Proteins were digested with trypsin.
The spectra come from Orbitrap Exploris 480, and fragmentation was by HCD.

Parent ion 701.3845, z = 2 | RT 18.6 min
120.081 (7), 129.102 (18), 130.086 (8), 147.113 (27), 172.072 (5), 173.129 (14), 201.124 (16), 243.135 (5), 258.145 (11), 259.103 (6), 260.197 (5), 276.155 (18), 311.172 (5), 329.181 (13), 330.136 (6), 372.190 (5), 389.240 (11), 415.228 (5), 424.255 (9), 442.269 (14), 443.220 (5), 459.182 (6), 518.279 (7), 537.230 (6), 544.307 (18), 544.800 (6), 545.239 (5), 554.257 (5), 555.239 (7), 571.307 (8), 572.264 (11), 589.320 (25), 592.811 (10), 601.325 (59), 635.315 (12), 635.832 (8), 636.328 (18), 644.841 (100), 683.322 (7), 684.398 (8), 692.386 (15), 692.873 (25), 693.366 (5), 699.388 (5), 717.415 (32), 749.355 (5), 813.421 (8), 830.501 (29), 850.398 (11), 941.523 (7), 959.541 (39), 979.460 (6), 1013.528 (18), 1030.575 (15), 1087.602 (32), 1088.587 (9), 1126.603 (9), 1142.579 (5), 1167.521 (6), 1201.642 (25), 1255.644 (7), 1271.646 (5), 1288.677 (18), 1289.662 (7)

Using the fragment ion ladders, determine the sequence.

Since the precursor at m/z 701.3845 has charge 2+, its neutral mass is 1400.754 Da.

Beginning at water plus a proton (19.018), read the y ions from the C-terminus:
y1 147.113: +128.095 = K
y2 276.155: +129.042 = E
y3 389.240: +113.085 = L/I
y4 518.279: +129.039 = E
y5 589.320: +71.041 = A
y6 717.415: +128.095 = K
y7 830.501: +113.086 = L/I
y8 959.541: +129.040 = E
y9 1030.575: +71.034 = A
y10 1087.602: +57.027 = G
y11 1201.642: +114.040 = N
y12 1288.677: +87.035 = S
Whole peptide (MH+) minus the last y ion: 113.08 = L/I

b series from the N-terminal end, starting value H+ (1.007):
b2 201.124: +200.117 = possibly L/I + S, or T + V
b4 372.190: +171.066 = possibly G + N
b5 443.220: +71.030 = A
b6 572.264: +129.044 = E
b? 1013.528: +441.264 = an unresolved gap
b? 1126.603: +113.075 = L/I
b? 1255.644: +129.041 = E
From the final b ion to the whole peptide (MH+ minus water): 128.11 = K

With a calculated mass of 1400.751 Da, ISNGAEIKAEIEK is the matched peptide. Caveat: nothing in these steps tells L from I.

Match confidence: very high
Annotated peaks: 644.841 (y12 2+), 601.325 (y11 2+), 959.541 (y8), 717.415 (y6), 1087.602 (y10), 830.501 (y7), 147.113 (y1), 692.873 (p-NH3 2+), 1201.642 (y11), 589.320 (y5), 276.155 (y2), 129.102 (y1-H2O), 1013.528 (b10), 636.328 (y12-NH3 2+), 544.307 (y10 2+), 1288.677 (y12), 201.124 (b2), 692.386 (p-H2O 2+), 1030.575 (y9), 442.269 (int AEIK), 173.129 (a2), 329.181 (int KAE), 258.145 (y2-H2O), 389.240 (y3), 572.264 (b6), 592.811 (y11-NH3 2+), 1126.603 (b11), 130.086 (y1-NH3), 635.832 (y12-H2O 2+), 571.307 (y5-H2O), 941.523 (y8-H2O), 1255.644 (b12), 555.239 (b6-NH3), 518.279 (y4), 259.103 (int SNG), 311.172 (int KAE-H2O), 554.257 (b6-H2O), 372.190 (b4), 415.228 (a5), 1271.646 (y12-NH3), 172.072 (int NG), 443.220 (b5), 243.135 (int EI)